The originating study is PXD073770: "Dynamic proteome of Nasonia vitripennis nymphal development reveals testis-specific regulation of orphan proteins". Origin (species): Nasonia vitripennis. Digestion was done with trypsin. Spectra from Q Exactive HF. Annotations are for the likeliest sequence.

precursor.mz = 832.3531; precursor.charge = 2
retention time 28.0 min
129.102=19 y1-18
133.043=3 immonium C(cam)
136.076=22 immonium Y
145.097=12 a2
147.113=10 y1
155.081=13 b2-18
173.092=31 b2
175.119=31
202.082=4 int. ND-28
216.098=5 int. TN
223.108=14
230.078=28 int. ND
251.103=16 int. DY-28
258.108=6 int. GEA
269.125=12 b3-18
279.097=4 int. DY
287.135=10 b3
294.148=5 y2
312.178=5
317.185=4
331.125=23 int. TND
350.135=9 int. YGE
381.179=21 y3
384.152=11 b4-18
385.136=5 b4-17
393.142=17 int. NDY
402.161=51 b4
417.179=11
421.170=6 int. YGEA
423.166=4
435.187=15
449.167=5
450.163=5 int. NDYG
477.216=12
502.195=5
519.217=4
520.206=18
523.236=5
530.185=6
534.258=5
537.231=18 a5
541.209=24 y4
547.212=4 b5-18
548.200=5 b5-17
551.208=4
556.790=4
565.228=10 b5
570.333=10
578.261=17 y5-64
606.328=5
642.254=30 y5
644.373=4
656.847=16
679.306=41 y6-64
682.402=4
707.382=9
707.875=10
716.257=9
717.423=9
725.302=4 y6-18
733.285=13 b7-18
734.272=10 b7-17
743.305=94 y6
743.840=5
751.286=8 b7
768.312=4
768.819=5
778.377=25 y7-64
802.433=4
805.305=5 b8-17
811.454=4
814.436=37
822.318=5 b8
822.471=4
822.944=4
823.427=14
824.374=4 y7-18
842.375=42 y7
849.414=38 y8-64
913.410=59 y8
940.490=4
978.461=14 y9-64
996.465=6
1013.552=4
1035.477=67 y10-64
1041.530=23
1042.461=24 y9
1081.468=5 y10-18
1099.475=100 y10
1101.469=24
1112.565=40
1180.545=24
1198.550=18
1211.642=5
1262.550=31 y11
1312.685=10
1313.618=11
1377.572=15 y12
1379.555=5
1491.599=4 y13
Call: ATNDYGEAVTTC(cam)SM(ox)K (very high)
Formula: C66H106N18O28S2; Monoisotopic mass: 1662.6865 Da; Precursor error: +3.1 ppm; Bonds covered: 13 of 14; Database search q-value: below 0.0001; Measured neutral mass: 1662.692 Da